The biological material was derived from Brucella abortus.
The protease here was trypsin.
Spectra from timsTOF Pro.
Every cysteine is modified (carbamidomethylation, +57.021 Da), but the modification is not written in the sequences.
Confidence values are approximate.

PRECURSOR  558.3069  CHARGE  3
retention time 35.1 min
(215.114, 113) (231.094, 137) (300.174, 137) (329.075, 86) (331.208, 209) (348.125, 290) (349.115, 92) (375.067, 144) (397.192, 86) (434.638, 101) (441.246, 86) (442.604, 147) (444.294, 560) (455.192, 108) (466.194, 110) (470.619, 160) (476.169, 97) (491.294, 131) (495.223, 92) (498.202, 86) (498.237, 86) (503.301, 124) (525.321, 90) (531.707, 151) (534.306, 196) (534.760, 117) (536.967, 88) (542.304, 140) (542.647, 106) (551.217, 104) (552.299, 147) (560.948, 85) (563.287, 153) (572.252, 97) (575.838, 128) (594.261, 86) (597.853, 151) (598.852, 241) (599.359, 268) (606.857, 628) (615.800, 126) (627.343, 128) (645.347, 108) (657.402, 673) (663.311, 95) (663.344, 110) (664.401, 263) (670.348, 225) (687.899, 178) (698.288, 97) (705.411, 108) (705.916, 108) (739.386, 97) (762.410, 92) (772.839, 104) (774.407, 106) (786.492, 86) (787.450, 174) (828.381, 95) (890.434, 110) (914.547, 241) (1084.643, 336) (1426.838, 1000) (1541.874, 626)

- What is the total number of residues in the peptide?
  15 residues in total.

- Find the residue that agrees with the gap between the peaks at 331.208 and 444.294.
  The match is leucine or isoleucine (L/I): gap 113.086, residue mass 113.084.

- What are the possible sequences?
  MDTLQGLKENVIVGR - almost certain

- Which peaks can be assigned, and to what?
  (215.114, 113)[y2-NH3] (231.094, 137)[?] (300.174, 137)[?] (329.075, 86)[?] (331.208, 209)[y3] (348.125, 290)[b3] (349.115, 92)[?] (375.067, 144)[?] (397.192, 86)[?] (434.638, 101)[?] (441.246, 86)[?] (442.604, 147)[y12+++] (444.294, 560)[y4] (455.192, 108)[?] (466.194, 110)[?] (470.619, 160)[?] (476.169, 97)[?] (491.294, 131)[?] (495.223, 92)[?] (498.202, 86)[?] (498.237, 86)[?] (503.301, 124)[?] (525.321, 90)[?] (531.707, 151)[?] (534.306, 196)[y10-NH3++] (534.760, 117)[?] (536.967, 88)[?] (542.304, 140)[?] (542.647, 106)[?] (551.217, 104)[?] (552.299, 147)[precursor-H2O+++] (560.948, 85)[?] (563.287, 153)[?] (572.252, 97)[?] (575.838, 128)[?] (594.261, 86)[?] (597.853, 151)[y11-H2O++] (598.852, 241)[?] (599.359, 268)[?] (606.857, 628)[y11++] (615.800, 126)[?] (627.343, 128)[?] (645.347, 108)[?] (657.402, 673)[y6] (663.311, 95)[?] (663.344, 110)[b12-NH3++] (664.401, 263)[?] (670.348, 225)[?] (687.899, 178)[?] (698.288, 97)[?] (705.411, 108)[y13-NH3++] (705.916, 108)[y13-NH3++ isotope] (739.386, 97)[?] (762.410, 92)[?] (772.839, 104)[?] (774.407, 106)[?] (786.492, 86)[?] (787.450, 174)[?] (828.381, 95)[?] (890.434, 110)[?] (914.547, 241)[y8] (1084.643, 336)[y10] (1426.838, 1000)[y13] (1541.874, 626)[y14]